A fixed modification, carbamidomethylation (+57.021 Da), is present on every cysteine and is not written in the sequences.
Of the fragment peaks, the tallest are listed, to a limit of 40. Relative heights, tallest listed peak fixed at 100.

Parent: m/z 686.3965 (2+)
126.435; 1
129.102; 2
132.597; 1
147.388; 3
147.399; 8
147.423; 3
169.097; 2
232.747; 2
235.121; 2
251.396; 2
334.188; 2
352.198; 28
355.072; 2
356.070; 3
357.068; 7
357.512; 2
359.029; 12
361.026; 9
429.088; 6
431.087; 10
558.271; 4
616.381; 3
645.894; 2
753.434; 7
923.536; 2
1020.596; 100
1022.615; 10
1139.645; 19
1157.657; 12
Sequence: TLHPAVHAGILSR, probability 0.90
Modified residues: none | Formula: C61H102N20O16 | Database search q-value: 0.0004 | Residues the ladder does not order: T1-L2, A5-V6, A8-R13
Peaks accounted for:
616.38,y6
753.43,y7
923.54,y9
1020.60,y10
1157.66,y11
352.20,b3
1139.65,y11-18
334.19,b3-18
169.10,internal PA
235.12,internal HP

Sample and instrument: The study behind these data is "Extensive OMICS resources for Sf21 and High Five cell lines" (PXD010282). Species listed for the study: Spodoptera frugiperda and Trichoplusia ni. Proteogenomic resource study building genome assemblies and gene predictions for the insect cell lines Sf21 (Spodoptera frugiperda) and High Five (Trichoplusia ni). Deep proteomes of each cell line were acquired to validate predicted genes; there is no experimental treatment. Digested with trypsin. Fragment peaks have been charge-reduced to 1+ wherever their charge could be determined.